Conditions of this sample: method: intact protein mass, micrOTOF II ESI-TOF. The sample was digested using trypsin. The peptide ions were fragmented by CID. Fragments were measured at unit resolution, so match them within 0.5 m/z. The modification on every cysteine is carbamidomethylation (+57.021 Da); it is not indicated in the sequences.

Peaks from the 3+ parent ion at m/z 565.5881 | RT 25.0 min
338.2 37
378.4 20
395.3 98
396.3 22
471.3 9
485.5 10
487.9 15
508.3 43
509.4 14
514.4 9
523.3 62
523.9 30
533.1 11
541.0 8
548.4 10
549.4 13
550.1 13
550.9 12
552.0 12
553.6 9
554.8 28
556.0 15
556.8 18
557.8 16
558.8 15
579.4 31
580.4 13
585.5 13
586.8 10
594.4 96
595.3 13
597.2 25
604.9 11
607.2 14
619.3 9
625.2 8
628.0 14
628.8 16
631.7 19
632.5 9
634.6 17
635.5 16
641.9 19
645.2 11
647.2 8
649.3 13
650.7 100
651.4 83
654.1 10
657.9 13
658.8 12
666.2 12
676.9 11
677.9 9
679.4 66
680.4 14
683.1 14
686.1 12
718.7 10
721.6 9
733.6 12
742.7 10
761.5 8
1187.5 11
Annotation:
y2 +YR 338.2
y3 +G 395.3
y4 +I 508.3
y5 +A 579.4
y7 +AA 721.6
b10^2+ 523.3
b12 +AA 1187.5
b12^2+ 594.4
b13^2+ +I 650.7
b14^2+ +G 679.4
b10-H2O^2+ 514.4
b13-H2O^2+ 641.9
b9^2+ or y10-H2O^2+ 487.9
y3 isotope 396.3
y4 isotope 509.4
y5 isotope 580.4
ID: EGEEEEEAAAAAIGYR
Match probability: 0.90
Alternatives: nothing close
PTMs: none
Molecular formula: C70H107N19O30
Calculated monoisotopic mass: 1693.7431 Da
Bonds covered: 6 of 15
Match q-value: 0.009
Measured neutral mass: 1693.742 Da
Termini: one end was not made by the enzyme
Order taken from the database: E1-A9, Y15-R16